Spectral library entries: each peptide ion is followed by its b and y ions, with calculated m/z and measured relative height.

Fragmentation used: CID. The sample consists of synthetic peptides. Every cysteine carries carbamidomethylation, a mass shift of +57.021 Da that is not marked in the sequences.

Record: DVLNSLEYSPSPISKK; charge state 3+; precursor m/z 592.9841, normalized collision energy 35
215.103 0.048 (b(2))
238.166 0.001 (y(4)++)
275.208 0.001 (y(2))
286.692 0.001 (y(5)++)
328.187 0.010 (b(3))
330.208 0.001 (y(6)++)
362.240 0.001 (y(3))
378.734 0.003 (y(7)++)
422.250 0.003 (y(8)++)
442.230 0.004 (b(4))
475.324 0.001 (y(4))
503.782 0.004 (y(9)++)
529.262 0.012 (b(5))
568.303 0.010 (y(10)++)
572.377 0.006 (y(5))
624.845 0.013 (y(11)++)
642.346 0.001 (b(6))
659.409 0.002 (y(6))
668.361 0.042 (y(12)++)
725.383 0.202 (y(13)++)
756.461 0.002 (y(7))
771.388 0.003 (b(7))
781.925 1.000 (y(14)++)
815.920 0.002 (b(15)++)
831.459 0.002 (y(15)++)
843.493 0.001 (y(8))
934.452 0.001 (b(8))
1006.557 0.001 (y(9))
1021.484 0.001 (b(9))
1135.599 0.001 (y(10))
1205.568 0.001 (b(11))
1248.683 0.001 (y(11))
1562.842 0.001 (y(14))

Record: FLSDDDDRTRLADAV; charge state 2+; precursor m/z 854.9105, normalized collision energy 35
261.160 0.003 (b(2))
304.150 0.002 (y(3))
348.192 0.005 (b(3))
373.214 0.001 (y(7)++)
375.187 0.001 (y(4))
451.264 0.058 (y(8)++)
463.219 0.009 (b(4))
488.271 0.003 (y(5))
508.778 0.122 (y(9)++)
533.228 0.005 (b(9)++)
566.291 0.087 (y(10)++)
578.246 0.010 (b(5))
611.278 0.035 (b(10)++)
623.805 0.151 (y(11)++)
644.373 0.021 (y(6))
667.820 0.016 (b(11)++)
681.318 0.022 (y(12)++)
693.273 0.015 (b(6))
703.339 0.032 (b(12)++)
724.834 0.064 (y(13)++)
745.420 0.031 (y(7))
760.852 1.000 (b(13)++)
781.376 0.010 (y(14)++)
796.371 0.066 (b(14)++)
808.300 0.038 (b(7))
901.521 0.063 (y(8))
964.401 0.014 (b(8))
1016.548 0.023 (y(9))
1065.448 0.008 (b(9))
1131.575 0.006 (y(10))
1221.549 0.002 (b(10))
1246.602 0.002 (y(11))
1334.634 0.001 (b(11))
1361.629 0.001 (y(12))
1405.671 0.001 (b(12))
1448.661 0.001 (y(13))
1520.698 0.001 (b(13))

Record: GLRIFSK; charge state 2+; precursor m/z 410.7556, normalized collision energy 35
147.113 0.210 (y(1))
171.113 0.049 (b(2))
234.145 0.298 (y(2))
294.187 0.006 (b(5)++)
327.214 0.218 (b(3))
337.703 0.019 (b(6)++)
381.213 0.122 (y(3))
382.245 0.039 (y(6)++)
440.298 0.122 (b(4))
494.297 0.109 (y(4))
587.366 0.856 (b(5))
650.398 0.098 (y(5))
674.398 1.000 (b(6))
763.482 0.001 (y(6))

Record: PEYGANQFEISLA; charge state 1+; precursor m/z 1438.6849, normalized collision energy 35
447.187 0.009 (b(4))
518.225 0.060 (b(5))
632.267 0.124 (b(6))
679.366 0.002 (y(6))
760.326 0.163 (b(7))
807.425 0.012 (y(7))
907.394 0.169 (b(8))
921.468 0.016 (y(8))
992.505 0.042 (y(9))
1036.437 0.428 (b(9))
1049.526 0.008 (y(10))
1149.521 1.000 (b(10))
1212.589 0.102 (y(11))
1236.553 0.363 (b(11))
1341.632 0.006 (y(12))
1349.637 0.555 (b(12))